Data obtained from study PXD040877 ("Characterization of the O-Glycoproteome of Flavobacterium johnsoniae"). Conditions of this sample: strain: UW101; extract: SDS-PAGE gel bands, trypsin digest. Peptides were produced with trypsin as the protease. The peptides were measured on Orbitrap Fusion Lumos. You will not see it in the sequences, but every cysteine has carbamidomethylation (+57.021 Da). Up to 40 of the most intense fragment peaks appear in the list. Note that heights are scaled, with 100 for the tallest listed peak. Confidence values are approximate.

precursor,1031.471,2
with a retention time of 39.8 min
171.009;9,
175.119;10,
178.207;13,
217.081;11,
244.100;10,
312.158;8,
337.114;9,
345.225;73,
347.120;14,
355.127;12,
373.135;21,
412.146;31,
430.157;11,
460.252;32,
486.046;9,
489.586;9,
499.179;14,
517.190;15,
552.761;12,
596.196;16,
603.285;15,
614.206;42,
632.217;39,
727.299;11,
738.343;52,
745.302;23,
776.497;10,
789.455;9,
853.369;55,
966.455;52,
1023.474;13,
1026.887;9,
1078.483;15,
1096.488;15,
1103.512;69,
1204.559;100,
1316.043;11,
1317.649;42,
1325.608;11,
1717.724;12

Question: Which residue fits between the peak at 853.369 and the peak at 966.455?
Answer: The residue matching the gap of 113.086 is leucine or isoleucine (L/I), residue mass 113.084.

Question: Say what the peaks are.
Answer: y_1 +R = 175.119; y_3 +IG = 345.225; y_4 +D = 460.252; y_6 +YD = 738.343; y_7 +D = 853.369; y_8 +I = 966.455; y_9 +H = 1103.512; y_10 +T = 1204.559; y_11 +I = 1317.649; b_4 = 373.135; b_5 +G = 430.157; b_6 +S = 517.190; b_7 +D = 632.217; b_8 +I = 745.302; b_11 +ITH = 1096.488; b_16 = 1717.724; b_4-18 = 355.127; b_5-18 = 412.146; b_6-18 = 499.179; b_7-18 = 614.206; b_11-18 = 1078.483; internal-SGSD = 347.120

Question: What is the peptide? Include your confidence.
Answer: [Gln->pyro-Glu]-QSSSGSDIITHIDYDDIGR (very high)

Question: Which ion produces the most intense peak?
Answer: Peak m/z 1204.559 -> y_10: the last 10 residues (THIDYDDIGR), charge 1+.

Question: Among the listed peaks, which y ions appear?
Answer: y1, y3, y4, y6, y7, y8, y9, y10 and y11.

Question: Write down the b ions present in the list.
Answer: b4, b5, b6, b7, b8, b11 and b16.